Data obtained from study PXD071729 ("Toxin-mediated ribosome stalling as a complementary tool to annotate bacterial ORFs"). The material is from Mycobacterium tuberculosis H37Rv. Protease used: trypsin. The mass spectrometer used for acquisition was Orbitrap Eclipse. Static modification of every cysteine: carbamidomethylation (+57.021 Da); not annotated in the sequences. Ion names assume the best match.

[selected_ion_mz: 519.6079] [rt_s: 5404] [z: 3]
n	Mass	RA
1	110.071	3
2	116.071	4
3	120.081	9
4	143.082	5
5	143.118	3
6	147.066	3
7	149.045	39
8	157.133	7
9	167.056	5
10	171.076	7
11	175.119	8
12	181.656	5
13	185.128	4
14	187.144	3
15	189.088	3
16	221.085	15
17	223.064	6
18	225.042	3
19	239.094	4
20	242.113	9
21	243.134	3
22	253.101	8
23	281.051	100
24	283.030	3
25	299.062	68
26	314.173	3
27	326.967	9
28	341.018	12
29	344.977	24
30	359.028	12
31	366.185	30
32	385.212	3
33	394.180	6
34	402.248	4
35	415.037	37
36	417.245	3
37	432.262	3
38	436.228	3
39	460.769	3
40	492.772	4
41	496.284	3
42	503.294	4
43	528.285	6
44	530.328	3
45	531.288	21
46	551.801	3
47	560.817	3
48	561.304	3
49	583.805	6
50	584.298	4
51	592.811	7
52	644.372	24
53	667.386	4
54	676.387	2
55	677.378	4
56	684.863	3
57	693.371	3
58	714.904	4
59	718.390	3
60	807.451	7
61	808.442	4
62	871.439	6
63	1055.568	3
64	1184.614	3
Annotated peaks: 242.113 is b3-H2O+, 175.119 is y1+, 592.811 is y10++, 807.451 is y7-CH4SO+, 171.076 is b2-H2O+, 528.285 is y9++, 871.439 is y7+, 583.805 is y10-H2O++, 584.298 is y10-NH3++, 667.386 is y5+, 492.772 is y8++, 684.863 is y12++, 189.088 is b2+, 530.328 is y4+, 417.245 is y3+, 436.228 is y7++, 496.284 is y9-CH4SO++, 1184.614 is y10+, 460.769 is y8-CH4SO++, 110.071 is Imm-H, 1055.568 is y9+
Best candidate: STAIEALGM[Oxidation]HLIER
Probability: 0.90
Modified residues: oxidation on M9
Theoretical neutral mass: 1555.8028 Da
Precursor mass error: -0.6 ppm
Cleavages seen: 9 of 13
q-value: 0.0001
From protein: Probable GTPase Rv1496 (Rv1496, P9WPZ1)
Precursor neutral mass: 1555.802 Da